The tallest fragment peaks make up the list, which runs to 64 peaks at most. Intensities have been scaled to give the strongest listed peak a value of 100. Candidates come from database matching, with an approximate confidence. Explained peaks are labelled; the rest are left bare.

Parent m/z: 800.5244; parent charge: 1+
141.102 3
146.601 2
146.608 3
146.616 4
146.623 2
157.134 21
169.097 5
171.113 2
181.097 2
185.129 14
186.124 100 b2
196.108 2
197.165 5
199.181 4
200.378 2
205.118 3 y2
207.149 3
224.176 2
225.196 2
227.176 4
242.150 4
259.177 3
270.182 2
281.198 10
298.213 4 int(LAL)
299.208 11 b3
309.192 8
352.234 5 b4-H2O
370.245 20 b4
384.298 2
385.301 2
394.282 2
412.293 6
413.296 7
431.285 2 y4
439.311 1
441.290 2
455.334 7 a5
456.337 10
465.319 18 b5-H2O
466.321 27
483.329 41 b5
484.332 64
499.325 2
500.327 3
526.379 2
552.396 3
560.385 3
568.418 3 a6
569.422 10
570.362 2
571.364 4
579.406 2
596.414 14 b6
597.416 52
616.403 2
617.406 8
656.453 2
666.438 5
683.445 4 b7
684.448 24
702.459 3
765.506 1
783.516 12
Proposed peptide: GKLALLSV
Chance of being right: 60%
Competing matches: ALGKILSV [30%]

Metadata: The sample was sourced from Homo sapiens. Experimental condition: run type: fraction series; strain: SK-N-MC expressing HLA-A*02:01; material: cells; health: Ewing sarcoma; treatment: interferon gamma; dose: 100 IU/mL; time: 24 h; extract: HLA class I peptides (bb7.2 immunoprecipitation); fraction: 2. There was no protease digestion in this experiment. Spectra were acquired by HCD fragmentation; the instrument was Orbitrap Fusion.